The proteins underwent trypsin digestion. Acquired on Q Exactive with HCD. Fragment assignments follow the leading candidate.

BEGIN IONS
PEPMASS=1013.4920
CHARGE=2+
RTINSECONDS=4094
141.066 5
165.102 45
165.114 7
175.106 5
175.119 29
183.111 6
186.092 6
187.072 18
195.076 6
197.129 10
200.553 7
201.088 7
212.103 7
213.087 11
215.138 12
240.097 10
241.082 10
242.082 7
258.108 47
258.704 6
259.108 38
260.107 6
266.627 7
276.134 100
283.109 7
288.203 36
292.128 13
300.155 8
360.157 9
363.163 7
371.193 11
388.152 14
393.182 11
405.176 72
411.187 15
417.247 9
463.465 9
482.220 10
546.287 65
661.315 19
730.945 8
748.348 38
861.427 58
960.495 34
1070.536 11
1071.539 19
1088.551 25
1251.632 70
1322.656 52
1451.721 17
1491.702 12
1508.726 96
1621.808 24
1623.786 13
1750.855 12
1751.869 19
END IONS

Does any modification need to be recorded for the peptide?
Negative.

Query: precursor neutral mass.
The m/z less the proton mass (1.00728), all multiplied by 2, is 2024.969 Da.

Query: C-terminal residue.
Arginine, R.

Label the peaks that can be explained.
175.119: y1 +R; 288.203: y2 +L; 417.247: y3 +E; 546.287: y4 +E; 661.315: y5 +D; 748.348: y6 +S; 861.427: y7 +L; 960.495: y8 +V; 1088.551: y9 +Q; 1251.632: y10 +Y; 1322.656: y11 +A; 1508.726: y13 +GE; 1621.808: y14 +I; 1750.855: y15 +E; 276.134: b2 +FQ; 405.176: b3 +E; 1070.536: y9-H2O; 1071.539: y9-NH3; 1491.702: y13-NH3; 259.108: b2-NH3; 388.152: b3-NH3; 187.072: internal GE; 201.088: internal EA; 240.097: internal QE-H2O; 258.108: internal QE; 292.128: internal YQ; 300.155: internal EIG; 371.193: internal QEI; 1751.869: y15+i

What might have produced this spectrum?
FQEIGEAYQVLSDEELR, confident, 99%

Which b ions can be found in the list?
b2 and b3.

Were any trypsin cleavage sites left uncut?
No, none.

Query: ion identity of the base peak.
Peak at m/z 276.134, assigned b2: the first 2 residues (FQ), charge 1+.